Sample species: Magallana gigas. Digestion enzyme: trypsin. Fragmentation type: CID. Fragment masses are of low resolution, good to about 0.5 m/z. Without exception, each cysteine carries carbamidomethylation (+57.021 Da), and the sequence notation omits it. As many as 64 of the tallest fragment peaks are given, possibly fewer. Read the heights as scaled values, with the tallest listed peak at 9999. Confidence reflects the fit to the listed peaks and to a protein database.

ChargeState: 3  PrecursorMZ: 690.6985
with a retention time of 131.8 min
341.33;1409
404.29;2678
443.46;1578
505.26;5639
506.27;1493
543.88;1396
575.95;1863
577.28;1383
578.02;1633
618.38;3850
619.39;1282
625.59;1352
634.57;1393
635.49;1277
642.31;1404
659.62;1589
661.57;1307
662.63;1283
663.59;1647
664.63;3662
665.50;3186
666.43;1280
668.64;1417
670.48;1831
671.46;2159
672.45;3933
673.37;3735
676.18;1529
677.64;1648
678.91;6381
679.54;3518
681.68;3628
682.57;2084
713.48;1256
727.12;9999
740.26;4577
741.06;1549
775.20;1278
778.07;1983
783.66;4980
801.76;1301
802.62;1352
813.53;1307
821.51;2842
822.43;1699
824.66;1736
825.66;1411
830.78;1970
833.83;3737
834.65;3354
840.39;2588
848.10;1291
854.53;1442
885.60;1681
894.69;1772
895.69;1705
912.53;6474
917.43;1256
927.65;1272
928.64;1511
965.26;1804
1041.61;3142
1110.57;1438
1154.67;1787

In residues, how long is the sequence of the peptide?
19 residues in total.

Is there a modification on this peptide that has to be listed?
No, nothing to report.

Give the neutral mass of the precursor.
By the relation M = (m/z − 1.00728) × 3, M is 2069.074 Da.

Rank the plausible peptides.
- QSVIQADGLLQDIALTNDR, 0.99

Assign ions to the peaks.
404.29 y3
505.26 y4
618.38 y5
802.62 y7
917.43 y8
664.63 y12++
912.53 b9
577.28 b11++
727.12 b14++
783.66 b15++
833.83 b16++
671.46 y6-H2O
506.27 y4 isotope
619.39 y5 isotope